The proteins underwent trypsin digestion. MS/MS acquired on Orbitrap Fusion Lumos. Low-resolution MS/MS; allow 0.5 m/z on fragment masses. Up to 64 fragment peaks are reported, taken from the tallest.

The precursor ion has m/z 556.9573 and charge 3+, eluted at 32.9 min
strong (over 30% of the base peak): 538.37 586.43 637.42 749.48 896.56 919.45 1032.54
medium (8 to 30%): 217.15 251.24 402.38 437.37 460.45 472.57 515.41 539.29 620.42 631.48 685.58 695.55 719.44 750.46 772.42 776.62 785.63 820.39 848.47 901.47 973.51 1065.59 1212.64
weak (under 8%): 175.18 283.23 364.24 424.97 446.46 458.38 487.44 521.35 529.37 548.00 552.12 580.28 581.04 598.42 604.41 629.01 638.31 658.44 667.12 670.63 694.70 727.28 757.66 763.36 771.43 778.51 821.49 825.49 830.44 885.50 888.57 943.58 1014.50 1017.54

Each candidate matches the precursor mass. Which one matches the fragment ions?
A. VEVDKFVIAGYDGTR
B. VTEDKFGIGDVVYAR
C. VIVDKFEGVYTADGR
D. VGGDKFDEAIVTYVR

Selected: D, VGGDKFDEAIVTYVR. Matched fragment ions of the b and y series: 3 for A, 5 for B, 4 for C and 17 for D.

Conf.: 99%
Peak assignments: y1 (175.18), y3 (437.37), y4 (538.37), y5 (637.42), y6 (750.46), y9 (1065.59), y10 (1212.64), y14^2 (785.63), b6 (604.41), b7 (719.44), b8 (848.47), b8^2 (424.97), b9 (919.45), b9^2 (460.45), b10 (1032.54), y4-NH3 (521.35), y5-NH3 (620.42), y7-H2O^2 (402.38), y14-H2O^2 (776.62), b6-H2O (586.43), b8-H2O (830.44), b9-H2O (901.47), b10-H2O (1014.50), y4+i (539.29), y5+i (638.31)